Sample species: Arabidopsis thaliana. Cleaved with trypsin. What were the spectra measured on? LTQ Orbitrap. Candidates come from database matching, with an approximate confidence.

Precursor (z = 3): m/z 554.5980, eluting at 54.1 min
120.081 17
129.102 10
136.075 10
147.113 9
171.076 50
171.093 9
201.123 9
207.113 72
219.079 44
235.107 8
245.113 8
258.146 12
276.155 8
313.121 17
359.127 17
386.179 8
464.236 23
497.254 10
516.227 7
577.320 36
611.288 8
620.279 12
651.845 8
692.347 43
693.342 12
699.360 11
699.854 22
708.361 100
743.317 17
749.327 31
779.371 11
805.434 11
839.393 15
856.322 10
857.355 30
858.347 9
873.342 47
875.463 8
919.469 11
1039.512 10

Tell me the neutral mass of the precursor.
1660.772 Da, obtained as 3 × (m/z − 1.00728).

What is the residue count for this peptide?
It has 14 residues.

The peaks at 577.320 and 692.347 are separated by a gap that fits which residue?
For a gap of 115.027, the match is aspartate (D), with residue mass 115.027.

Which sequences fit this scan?
DMNRPENLDLSTEK (confidence 0.99)

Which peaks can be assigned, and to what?
y1+	147.113
y2+	276.155
y4+	464.236
y5+	577.320
y6+	692.347
y7+	805.434
y8+	919.469
y12++	708.361
b6+	743.317
b7+	857.355
y1-H2O+	129.102
y2-H2O+	258.146
y12-H2O++	699.360
y12-NH3++	699.854
a2+	219.079
internal LS	201.123

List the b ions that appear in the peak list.
b6 and b7.

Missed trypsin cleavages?
None.

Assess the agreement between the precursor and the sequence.
Theory gives m/z 554.5982; the error is then -0.3 ppm.